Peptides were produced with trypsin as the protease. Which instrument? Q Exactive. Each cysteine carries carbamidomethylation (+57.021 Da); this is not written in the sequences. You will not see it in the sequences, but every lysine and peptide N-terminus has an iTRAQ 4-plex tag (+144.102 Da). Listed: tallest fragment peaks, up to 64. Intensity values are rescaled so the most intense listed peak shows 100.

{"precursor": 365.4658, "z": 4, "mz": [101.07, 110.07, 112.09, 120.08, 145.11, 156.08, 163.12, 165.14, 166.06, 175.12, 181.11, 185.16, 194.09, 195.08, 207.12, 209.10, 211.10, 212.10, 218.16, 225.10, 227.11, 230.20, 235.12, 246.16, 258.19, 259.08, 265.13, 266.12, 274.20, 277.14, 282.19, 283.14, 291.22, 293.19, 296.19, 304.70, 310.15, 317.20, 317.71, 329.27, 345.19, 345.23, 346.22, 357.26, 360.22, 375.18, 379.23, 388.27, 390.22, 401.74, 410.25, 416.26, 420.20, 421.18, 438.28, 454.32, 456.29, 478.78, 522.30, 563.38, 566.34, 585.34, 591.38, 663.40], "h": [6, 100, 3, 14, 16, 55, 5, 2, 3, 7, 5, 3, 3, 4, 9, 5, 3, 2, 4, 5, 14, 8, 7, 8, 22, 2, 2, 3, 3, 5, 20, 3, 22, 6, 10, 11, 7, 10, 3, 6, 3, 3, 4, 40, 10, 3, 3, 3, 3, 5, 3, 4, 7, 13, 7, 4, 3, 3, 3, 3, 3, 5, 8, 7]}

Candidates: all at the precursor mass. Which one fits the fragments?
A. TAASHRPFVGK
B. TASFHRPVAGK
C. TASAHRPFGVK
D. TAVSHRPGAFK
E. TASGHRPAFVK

The answer is D, TAVSHRPGAFK.

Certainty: confident, 99%
Peaks accounted for: 291.22 y_1, 438.28 y_2, 566.34 y_4, 663.40 y_5, 410.25 y_6++, 478.78 y_7++, 522.30 y_8++, 246.16 b_1, 317.20 b_2, 416.26 b_3, 390.22 b_10+++, 401.74 y_6-NH3++, 218.16 a_1, 388.27 a_3, 110.07 imm. H, 112.09 imm. R-NH3, 120.08 imm. F, 145.11 whole tag